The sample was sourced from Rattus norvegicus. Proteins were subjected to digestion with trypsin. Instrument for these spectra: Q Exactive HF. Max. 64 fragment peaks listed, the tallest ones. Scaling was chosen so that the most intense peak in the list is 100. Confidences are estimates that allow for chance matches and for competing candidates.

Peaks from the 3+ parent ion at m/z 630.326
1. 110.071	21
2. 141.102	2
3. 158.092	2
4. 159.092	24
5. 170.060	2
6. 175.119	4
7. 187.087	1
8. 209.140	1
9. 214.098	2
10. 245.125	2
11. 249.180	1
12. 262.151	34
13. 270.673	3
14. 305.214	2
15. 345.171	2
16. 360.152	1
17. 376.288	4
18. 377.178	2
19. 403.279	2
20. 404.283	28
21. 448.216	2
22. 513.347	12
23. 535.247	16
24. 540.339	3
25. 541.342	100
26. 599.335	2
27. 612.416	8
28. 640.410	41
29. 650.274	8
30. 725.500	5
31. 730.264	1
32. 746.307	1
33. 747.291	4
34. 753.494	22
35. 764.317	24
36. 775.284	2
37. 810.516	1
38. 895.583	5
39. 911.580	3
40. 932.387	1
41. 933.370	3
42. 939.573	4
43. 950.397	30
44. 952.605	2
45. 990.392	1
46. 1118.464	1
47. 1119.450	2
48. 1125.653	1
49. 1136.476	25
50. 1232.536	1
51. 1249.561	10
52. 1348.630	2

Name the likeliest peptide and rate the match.
(+304.21)-VHVLWWNDSADSR (99%)

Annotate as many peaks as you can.
y1: 175.119
y2: 262.151
y3: 377.178
y4: 448.216
y5: 535.247
y6: 650.274
y7: 764.317
y8: 950.397
y9: 1136.476
y10: 1249.561
y11: 1348.630
b1: 404.283
b2: 541.342
b3: 640.410
b4: 753.494
b5: 939.573
b6: 1125.653
y1-NH3: 158.092
y2-NH3: 245.125
y3-NH3: 360.152
y7-H2O: 746.307
y7-NH3: 747.291
y8-H2O: 932.387
y8-NH3: 933.370
y9-H2O: 1118.464
y9-NH3: 1119.450
y10-NH3: 1232.536
a1: 376.288
a2: 513.347
a3: 612.416
a4: 725.500
a5: 911.580
imm. H: 110.071
imm. W: 159.092
tag ion: 305.214

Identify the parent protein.
Nipsnap homolog 3A (C. elegans) (Nipsnap3b, A0A8I6G695), residues 223 to 235 (not unique: other genes encoding it, 1).

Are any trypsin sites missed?
Missed cleavages: none.

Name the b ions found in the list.
b1, b2, b3, b4, b5 and b6.

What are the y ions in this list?
y1, y2, y3, y4, y5, y6, y7, y8, y9, y10 and y11.